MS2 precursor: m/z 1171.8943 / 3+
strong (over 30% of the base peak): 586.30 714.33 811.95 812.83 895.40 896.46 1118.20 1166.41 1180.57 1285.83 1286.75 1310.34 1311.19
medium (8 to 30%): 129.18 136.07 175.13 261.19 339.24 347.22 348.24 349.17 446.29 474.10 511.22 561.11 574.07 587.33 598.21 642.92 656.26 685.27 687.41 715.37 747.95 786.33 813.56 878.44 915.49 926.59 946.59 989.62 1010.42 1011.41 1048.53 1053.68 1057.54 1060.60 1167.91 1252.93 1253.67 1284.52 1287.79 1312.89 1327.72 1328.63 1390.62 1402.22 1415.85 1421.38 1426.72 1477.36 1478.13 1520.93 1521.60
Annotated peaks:
* 261.19 = y_2
* 348.24 = y_3
* 511.22 = y_4
* 598.21 = y_5
* 685.27 = y_6
* 895.40 = y_8
* 1010.42 = y_9
* 1180.57 = y_11
* 946.59 = y_17²⁺
* 1312.89 = y_23²⁺
* 1477.36 = y_26²⁺
* 1520.93 = y_27²⁺
* 474.10 = b_3
* 561.11 = b_4
* 1284.52 = b_10
* 642.92 = b_10²⁺
* 747.95 = b_12²⁺
* 811.95 = b_13²⁺
* 989.62 = b_16²⁺
* 1053.68 = b_17²⁺
* 1118.20 = b_18²⁺
* 1167.91 = b_19²⁺
* 1310.34 = b_22²⁺
* 878.44 = y_8-NH3
* 1390.62 = y_13-H2O
* 656.26 = b_5-H2O
* 136.07 = Y immonium
* 896.46 = y_8 13C
Peptide matches:
- (+42.01)-MYHSLSETRHPLQPEEQEVGIDPLSSYSNK 99%
Mods: acetylation on the N-terminus
Chemical formula: C152H233N41O53S
Calculated mass: 3512.6518 Da
Backbone bonds with an ion: 17 of 29
Species: Homo sapiens
Observed mass: 3512.661 Da

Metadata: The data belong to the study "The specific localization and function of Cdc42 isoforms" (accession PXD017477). The analysed material came from Homo sapiens. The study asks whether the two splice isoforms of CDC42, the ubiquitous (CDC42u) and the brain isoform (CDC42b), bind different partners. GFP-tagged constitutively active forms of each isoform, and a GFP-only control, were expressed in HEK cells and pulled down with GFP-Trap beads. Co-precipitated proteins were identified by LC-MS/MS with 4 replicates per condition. Proteins were proteolysed with trypsin. Mass spectrometer Orbitrap Fusion, fragmentation HCD. Fragments were measured at unit resolution, so match them within 0.5 m/z.